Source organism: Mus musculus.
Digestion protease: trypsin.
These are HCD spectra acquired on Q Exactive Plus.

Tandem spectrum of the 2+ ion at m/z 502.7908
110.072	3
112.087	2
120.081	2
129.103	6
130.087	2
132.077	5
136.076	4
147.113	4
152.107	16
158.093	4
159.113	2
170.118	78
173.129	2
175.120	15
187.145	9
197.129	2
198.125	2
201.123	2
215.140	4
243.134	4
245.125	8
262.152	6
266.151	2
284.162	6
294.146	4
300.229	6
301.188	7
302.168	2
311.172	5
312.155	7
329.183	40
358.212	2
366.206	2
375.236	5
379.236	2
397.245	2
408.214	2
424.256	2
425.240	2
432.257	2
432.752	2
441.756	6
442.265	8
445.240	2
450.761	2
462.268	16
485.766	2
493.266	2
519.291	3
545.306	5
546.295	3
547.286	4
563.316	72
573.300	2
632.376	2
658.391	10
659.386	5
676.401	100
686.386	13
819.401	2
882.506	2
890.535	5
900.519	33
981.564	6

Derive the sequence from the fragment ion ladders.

The precursor ion (m/z 502.7908, charge 2+) has a neutral mass of 1003.567 Da.

y ions, from the C-terminus, starting at water plus a proton (19.018):
y1 175.120: +156.102 = R
y2 262.152: +87.032 = S
y3 375.236: +113.084 = L/I
y4 462.268: +87.032 = S
y5 563.316: +101.048 = T
y6 676.401: +113.085 = L/I
y? 890.535: +214.134 = a gap (could be L/I + T, in either order)
Delta (MH+ - last y): 114.04 = N

Take a proton (1.007) as the start and read the b series from the N-terminus:
b? 329.183: +328.176 = an open gap
b? 442.265: +113.082 = L/I

That gives N<gap 214.134>LTSLSR; these steps do not settle the rest. Leu and Ile weigh the same, so both are written L.

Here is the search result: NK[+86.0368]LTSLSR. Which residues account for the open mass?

- K[+86.0368]: calculated 214.132, observed 214.134
Peptide mass: 1003.566 Da (calculated).

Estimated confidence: 90%
Fragment ions: 112.087 -> Imm-R-NH3; 158.093 -> y1-NH3; 173.129 -> int(SL-CO); 175.120 -> y1; 187.145 -> int(LT-CO); 197.129 -> int(LT-H2O); 201.123 -> int(SL); 215.140 -> int(LT); 245.125 -> y2-NH3; 262.152 -> y2; 301.188 -> a2; 311.172 -> b2-H2O; 312.155 -> b2-NH3; 329.183 -> b2; 358.212 -> y3-NH3; 375.236 -> y3; 424.256 -> b3-H2O; 425.240 -> b3-NH3; 442.265 -> b3; 445.240 -> y4-NH3; 462.268 -> y4; 545.306 -> y5-H2O; 546.295 -> y5-NH3; 563.316 -> y5; 658.391 -> y6-H2O; 676.401 -> y6; 890.535 -> y7